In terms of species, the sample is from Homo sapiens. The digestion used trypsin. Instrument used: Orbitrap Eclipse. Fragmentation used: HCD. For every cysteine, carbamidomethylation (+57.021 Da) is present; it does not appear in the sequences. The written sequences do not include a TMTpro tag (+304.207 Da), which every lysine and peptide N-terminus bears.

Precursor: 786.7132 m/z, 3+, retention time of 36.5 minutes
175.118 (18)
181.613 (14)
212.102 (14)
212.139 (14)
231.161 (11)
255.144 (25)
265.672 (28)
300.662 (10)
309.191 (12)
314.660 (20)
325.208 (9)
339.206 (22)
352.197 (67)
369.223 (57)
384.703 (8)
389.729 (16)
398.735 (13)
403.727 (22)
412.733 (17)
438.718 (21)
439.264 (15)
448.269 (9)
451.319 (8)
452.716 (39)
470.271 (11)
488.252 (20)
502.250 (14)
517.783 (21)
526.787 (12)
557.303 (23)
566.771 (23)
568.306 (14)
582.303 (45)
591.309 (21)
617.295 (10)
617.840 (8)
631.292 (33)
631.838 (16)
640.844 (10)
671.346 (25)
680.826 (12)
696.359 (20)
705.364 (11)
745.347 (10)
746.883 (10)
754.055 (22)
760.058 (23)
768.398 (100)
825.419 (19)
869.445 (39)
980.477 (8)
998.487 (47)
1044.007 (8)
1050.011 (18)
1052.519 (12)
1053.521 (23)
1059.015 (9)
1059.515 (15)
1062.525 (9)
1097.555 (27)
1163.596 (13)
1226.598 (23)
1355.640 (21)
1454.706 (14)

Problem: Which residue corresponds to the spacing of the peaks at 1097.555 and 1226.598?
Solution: Here the gap is 129.043, a match for glutamate (E) with its residue mass of 129.043.

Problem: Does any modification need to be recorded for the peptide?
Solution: Yes, it is modified: phosphorylation on S2.

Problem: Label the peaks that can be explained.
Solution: y1+ (175.12) | int PN (212.10) | b1++ (231.16) | y2-NH3+ (255.14) | b2-H3PO4++ (265.67) | b2++ (314.66) | b3-H3PO4++ (339.21) | y3-NH3+ (352.20) | y3+ (369.22) | y7++ (384.70) | b4-H3PO4++ (403.73) | b4++ (452.72) | y4+ (470.27) | b5++ (502.25) | b6-H3PO4++ (517.78) | y5+ (557.30) | b6++ (566.77) | b7-H3PO4++ (582.30) | b7++ (631.29) | b8-H3PO4++ (631.84) | y6+ (671.35) | b8++ (680.83) | b9-H3PO4++ (696.36) | b9++ (745.35) | b10-H3PO4++ (746.88) | parent-H3PO4+++ (754.06) | y7+ (768.40) | y8+ (869.45) | y9-H2O+ (980.48) | y9+ (998.49) | y10+ (1097.56) | b7-H3PO4+ (1163.60) | y11+ (1226.60) | y12+ (1355.64) | y13+ (1454.71)

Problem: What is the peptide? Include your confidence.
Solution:
1) RS(+79.97)FEVEEVETPNSTPPR 99%

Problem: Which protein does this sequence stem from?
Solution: Septin-9 (SEPTIN9, Q9UHD8), residues 29 to 45.

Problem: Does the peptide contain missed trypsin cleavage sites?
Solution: 1 left uncut: after R1.

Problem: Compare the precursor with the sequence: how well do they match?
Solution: With a calculated m/z of 786.7148, the error comes to -2.0 ppm.

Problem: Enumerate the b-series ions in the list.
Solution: b1, b2, b4, b5, b6, b7, b8 and b9.